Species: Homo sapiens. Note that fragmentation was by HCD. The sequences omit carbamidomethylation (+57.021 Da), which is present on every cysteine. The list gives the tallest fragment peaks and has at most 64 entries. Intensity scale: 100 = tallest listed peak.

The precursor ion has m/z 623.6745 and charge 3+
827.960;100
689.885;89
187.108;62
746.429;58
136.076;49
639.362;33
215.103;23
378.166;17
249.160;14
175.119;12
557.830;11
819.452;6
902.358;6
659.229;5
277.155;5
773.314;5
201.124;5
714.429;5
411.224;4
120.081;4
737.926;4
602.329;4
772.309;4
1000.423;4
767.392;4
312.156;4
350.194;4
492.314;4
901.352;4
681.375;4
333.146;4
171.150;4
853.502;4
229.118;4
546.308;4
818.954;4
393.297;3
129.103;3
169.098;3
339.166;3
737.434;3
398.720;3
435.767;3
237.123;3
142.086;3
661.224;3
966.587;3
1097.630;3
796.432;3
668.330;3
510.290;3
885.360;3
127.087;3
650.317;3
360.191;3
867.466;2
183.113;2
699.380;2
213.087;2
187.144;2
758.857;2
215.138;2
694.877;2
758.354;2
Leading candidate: DVYLTYMLRQAARRL - 99%
Elemental formula: C83H137N25O22S
Intensity explained: 78%
Cleavages seen: 8 of 14
Protein: TraB domain-containing protein (TRABD, Q9H4I3)
Protein positions: 260-274
Taxon: Homo sapiens
Fragment annotation:
827.960;100 y13^2+
689.885;89 y11^2+
187.108;62 a2
746.429;58 y12^2+
136.076;49 immonium Y
639.362;33 y10^2+
215.103;23 b2
378.166;17 b3
249.160;14 internal YL-CO
175.119;12 unassigned
557.830;11 y9^2+
819.452;6 y13-NH3^2+
902.358;6 unassigned
659.229;5 unassigned
277.155;5 internal YL
773.314;5 unassigned
201.124;5 unassigned
714.429;5 y6
411.224;4 unassigned
120.081;4 unassigned
737.926;4 y12-NH3^2+
602.329;4 unassigned
772.309;4 unassigned
1000.423;4 unassigned
767.392;4 unassigned
312.156;4 unassigned
350.194;4 unassigned
492.314;4 y8^2+
901.352;4 unassigned
681.375;4 y11-NH3^2+
333.146;4 unassigned
171.150;4 unassigned
853.502;4 y7-NH3
229.118;4 unassigned
546.308;4 unassigned
818.954;4 y13-H2O^2+
393.297;3 unassigned
129.103;3 unassigned
169.098;3 unassigned
339.166;3 unassigned
737.434;3 y12-H2O^2+
398.720;3 unassigned
435.767;3 y7^2+
237.123;3 unassigned
142.086;3 unassigned
661.224;3 unassigned
966.587;3 y8-NH3
1097.630;3 y9-NH3
796.432;3 unassigned
668.330;3 unassigned
510.290;3 unassigned
885.360;3 unassigned
127.087;3 unassigned
650.317;3 unassigned
360.191;3 unassigned
867.466;2 unassigned
183.113;2 unassigned
699.380;2 unassigned
213.087;2 unassigned
187.144;2 internal LT-CO
758.857;2 unassigned
215.138;2 internal LT
694.877;2 unassigned
758.354;2 unassigned